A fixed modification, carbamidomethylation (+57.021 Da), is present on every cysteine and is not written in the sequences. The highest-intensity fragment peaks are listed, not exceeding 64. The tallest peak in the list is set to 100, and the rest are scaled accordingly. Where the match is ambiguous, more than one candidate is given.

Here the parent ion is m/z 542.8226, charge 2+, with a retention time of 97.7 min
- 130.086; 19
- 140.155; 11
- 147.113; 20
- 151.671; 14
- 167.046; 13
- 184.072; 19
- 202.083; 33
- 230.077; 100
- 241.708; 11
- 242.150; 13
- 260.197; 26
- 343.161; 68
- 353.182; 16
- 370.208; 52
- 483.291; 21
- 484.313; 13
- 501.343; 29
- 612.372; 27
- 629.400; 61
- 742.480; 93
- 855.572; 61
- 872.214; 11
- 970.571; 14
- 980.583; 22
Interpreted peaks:
130.09 → y1-NH3
147.11 → y1
202.08 → a2
230.08 → b2
242.15 → LQ internal
260.20 → y2
343.16 → b3
370.21 → LQQ internal
483.29 → LLQQ internal
484.31 → y4-NH3
501.34 → y4
612.37 → y5-NH3
629.40 → y5
742.48 → y6
855.57 → y7
Top candidate: NDLLQQILK - 99%
Formula: C48H85N13O15
Theoretical neutral mass: 1083.6288 Da
Precursor mass error: +1.7 ppm
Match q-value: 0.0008
From protein: SEA domain-containing protein (RvY_16129-2, A0A1D1VXD7)
Location: 645-653
Protein's organism: Ramazzottius varieornatus
Measured neutral mass: 1083.631 Da
Order taken from the database: N1-D2, Q6-I7

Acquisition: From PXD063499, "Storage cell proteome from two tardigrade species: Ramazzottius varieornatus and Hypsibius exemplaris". Species in the dataset: Ramazzottius varieornatus and Hypsibius exemplaris. Conditions of this sample: material: storage cells; treatment: starved 48 h. Peptides were produced with trypsin as the protease. Spectra from Orbitrap Exploris 480, fragmentation method HCD.